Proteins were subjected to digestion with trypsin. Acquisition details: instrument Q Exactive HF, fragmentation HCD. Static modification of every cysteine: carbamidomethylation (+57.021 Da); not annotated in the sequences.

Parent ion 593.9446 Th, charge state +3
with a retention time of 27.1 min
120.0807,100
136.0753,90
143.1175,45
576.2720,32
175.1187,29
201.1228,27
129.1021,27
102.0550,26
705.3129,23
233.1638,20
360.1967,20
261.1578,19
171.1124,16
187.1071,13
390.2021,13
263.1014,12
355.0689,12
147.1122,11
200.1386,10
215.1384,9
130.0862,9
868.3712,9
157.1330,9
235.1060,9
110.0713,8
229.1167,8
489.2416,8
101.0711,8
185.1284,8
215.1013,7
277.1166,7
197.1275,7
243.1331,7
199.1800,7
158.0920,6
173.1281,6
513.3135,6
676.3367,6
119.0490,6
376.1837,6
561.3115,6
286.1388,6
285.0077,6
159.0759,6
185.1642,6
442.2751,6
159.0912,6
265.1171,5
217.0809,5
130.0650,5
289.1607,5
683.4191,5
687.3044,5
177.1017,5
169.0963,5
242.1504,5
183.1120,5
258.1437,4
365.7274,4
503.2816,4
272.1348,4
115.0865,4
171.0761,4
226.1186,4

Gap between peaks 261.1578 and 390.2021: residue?
Gap 129.0443: glutamate (E), residue mass 129.0426.

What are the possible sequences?
  LFELFDFYESEANR [very high, 99%]

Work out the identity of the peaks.
* 102.0550 = Imm-E
* 120.0807 = Imm-F
* 136.0753 = Imm-Y
* 158.0920 = y1-NH3+
* 175.1187 = y1+
* 215.1384 = EL-CO internal
* 217.0809 = ES internal
* 233.1638 = a2+
* 235.1060 = FD-CO internal
* 243.1331 = EL internal
* 261.1578 = b2+
* 263.1014 = FD internal
* 272.1348 = y2-NH3+
* 277.1166 = FE internal
* 289.1607 = y2+
* 360.1967 = y3+
* 376.1837 = LFD internal
* 390.2021 = b3+
* 489.2416 = y4+
* 503.2816 = b4+
* 576.2720 = y5+
* 687.3044 = y6-H2O+
* 705.3129 = y6+
* 868.3712 = y7+

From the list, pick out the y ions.
y1, y2, y3, y4, y5, y6 and y7.

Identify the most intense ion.
Identity of m/z 120.0807: Imm-F - the immonium ion of phenylalanine.

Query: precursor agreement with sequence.
The error is -1.8 ppm, given a calculated m/z of 593.9457.

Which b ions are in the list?
b2, b3 and b4.